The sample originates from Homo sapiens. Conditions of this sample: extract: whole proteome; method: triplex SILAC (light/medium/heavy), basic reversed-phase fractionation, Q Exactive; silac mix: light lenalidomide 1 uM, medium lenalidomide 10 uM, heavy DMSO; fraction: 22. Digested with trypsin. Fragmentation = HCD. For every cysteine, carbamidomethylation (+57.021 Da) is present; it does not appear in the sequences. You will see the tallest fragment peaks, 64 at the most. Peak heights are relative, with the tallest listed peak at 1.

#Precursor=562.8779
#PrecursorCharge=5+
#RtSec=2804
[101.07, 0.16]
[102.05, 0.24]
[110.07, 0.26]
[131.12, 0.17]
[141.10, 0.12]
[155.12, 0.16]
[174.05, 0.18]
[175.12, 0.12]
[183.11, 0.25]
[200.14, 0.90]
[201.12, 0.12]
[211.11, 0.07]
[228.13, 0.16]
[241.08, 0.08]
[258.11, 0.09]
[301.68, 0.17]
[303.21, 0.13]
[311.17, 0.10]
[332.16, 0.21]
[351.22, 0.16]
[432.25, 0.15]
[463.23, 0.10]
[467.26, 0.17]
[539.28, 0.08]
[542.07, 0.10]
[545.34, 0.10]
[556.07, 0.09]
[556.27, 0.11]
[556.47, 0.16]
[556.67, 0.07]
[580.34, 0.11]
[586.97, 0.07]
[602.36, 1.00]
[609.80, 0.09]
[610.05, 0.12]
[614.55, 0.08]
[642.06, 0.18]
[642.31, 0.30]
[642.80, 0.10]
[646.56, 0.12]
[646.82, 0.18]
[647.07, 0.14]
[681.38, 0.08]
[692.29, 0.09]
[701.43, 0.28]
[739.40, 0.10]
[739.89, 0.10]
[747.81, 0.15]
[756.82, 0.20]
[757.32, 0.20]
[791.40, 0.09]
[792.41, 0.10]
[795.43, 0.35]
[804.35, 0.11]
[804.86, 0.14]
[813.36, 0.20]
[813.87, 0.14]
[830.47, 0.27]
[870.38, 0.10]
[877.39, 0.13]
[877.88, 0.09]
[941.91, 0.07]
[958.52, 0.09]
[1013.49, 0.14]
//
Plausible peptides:
  NLEEGHSSTVAAHYNELQEVGLEKR, 0.90
Monoisotopic mass: 2809.3631 Da
Error: -3.5 ppm
Share of listed intensity explained: 41%
Protein match: mRNA cap guanine-N(7) methyltransferase (RNMT, O43148)
Measured neutral mass: 2809.353 Da
Stretches of unproven order: N1-L2, E3-E16
Fragment assignments:
175.12	y1
303.21	y2
432.25	y3
545.34	y4
602.36	y5
301.68	y5²⁺
701.43	y6
351.22	y6²⁺
830.47	y7
958.52	y8
228.13	b2
870.38	b16²⁺
211.11	b2-NH3
200.14	a2
101.07	imm Q
102.05	imm E
110.07	imm H